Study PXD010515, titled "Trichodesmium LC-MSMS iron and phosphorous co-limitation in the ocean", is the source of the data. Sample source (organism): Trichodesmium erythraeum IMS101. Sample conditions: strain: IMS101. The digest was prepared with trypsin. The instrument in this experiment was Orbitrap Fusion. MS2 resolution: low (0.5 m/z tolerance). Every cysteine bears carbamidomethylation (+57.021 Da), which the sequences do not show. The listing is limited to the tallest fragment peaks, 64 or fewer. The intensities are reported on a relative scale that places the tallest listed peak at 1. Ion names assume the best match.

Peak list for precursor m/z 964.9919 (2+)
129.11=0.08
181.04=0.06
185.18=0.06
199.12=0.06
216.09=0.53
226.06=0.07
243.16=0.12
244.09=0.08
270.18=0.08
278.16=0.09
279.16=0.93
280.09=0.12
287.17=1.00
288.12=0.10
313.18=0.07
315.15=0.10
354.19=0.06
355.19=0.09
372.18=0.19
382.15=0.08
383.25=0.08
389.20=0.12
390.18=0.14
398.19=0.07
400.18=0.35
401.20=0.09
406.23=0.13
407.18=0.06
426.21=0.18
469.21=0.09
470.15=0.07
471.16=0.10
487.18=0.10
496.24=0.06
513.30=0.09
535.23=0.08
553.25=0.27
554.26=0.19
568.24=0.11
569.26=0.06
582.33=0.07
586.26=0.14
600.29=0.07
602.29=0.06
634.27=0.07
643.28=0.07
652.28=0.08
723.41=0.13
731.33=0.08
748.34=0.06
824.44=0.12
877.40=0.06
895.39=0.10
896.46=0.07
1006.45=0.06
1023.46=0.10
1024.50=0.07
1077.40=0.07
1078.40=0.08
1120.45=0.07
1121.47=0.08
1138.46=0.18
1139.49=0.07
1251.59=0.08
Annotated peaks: {"279.16": "y(2)", "426.21": "y(3)", "554.26": "y(4)", "216.09": "b(2)", "287.17": "b(3)", "400.18": "b(4)", "513.30": "b(5)", "199.12": "b(2)-NH3", "270.18": "b(3)-NH3", "382.15": "b(4)-H2O", "383.25": "b(4)-NH3", "496.24": "b(5)-NH3", "372.18": "a(4)", "600.29": "a(6)", "401.20": "b(4) iso1"}
Shortlist: {"SQALIDGAATAVYNKFPY": 0.90}
Modified residues: none
Molecular formula: C89H133N21O27
Calculated monoisotopic mass: 1927.9680 Da
Error: +0.7 ppm
Taxon: Trichodesmium erythraeum
Measured neutral mass: 1927.969 Da
Termini: one end was not made by the enzyme
Stretches of unproven order: S1-Q2, D6-N14, P17-Y18